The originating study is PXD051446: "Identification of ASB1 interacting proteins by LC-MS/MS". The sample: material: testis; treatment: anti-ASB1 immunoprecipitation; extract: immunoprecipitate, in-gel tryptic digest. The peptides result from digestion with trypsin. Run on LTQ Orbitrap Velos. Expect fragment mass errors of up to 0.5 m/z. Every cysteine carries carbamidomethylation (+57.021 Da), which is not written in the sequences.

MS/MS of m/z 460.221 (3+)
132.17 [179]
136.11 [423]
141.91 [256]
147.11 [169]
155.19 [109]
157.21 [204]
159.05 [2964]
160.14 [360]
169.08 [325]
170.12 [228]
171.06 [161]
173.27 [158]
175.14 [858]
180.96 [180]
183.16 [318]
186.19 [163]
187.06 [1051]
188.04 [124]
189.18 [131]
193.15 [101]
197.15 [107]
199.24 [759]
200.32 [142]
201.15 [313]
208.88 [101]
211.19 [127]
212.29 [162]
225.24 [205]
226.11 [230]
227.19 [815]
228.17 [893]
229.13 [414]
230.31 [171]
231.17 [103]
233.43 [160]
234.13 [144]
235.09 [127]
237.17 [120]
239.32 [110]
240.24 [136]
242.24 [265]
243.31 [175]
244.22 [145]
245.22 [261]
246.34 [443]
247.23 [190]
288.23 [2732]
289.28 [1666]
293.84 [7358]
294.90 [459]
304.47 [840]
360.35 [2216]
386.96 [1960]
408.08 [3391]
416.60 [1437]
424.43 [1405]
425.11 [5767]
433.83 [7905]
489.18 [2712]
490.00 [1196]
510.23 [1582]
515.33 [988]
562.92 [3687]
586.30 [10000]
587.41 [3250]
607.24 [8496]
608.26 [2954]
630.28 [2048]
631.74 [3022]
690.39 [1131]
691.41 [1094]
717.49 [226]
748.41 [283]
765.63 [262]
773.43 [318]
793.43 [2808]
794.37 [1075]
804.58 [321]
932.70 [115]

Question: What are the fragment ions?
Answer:
m/z 586.30: y5
m/z 607.24: b5
m/z 293.84: y5^2
m/z 587.41: y5 13C
m/z 159.05: imm(W)
m/z 608.26: b5 13C
m/z 793.43: b6
m/z 489.18: y4
m/z 360.35: y3
m/z 386.96: y6^2 or b3
m/z 510.23: b8^2
m/z 490.00: y4 13C
m/z 794.37: b6 13C
m/z 175.14: y1
m/z 304.47: b5^2
m/z 136.11: imm(Y)
m/z 245.22: y4^2
m/z 157.21: y1-H2O

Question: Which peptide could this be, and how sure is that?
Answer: RDDGYWPEGKR
Estimated confidence: confident
Other candidates: none

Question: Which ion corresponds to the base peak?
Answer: Identity of m/z 586.30: y5 - the last 5 residues (PEGKR), charge 1+.

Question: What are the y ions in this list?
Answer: y1, y3, y4 and y5.

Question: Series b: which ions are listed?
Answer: b5, b6 and b8.

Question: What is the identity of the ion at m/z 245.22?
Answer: The m/z 245.22 peak is y4^2, meaning the last 4 residues (EGKR), charge 2+.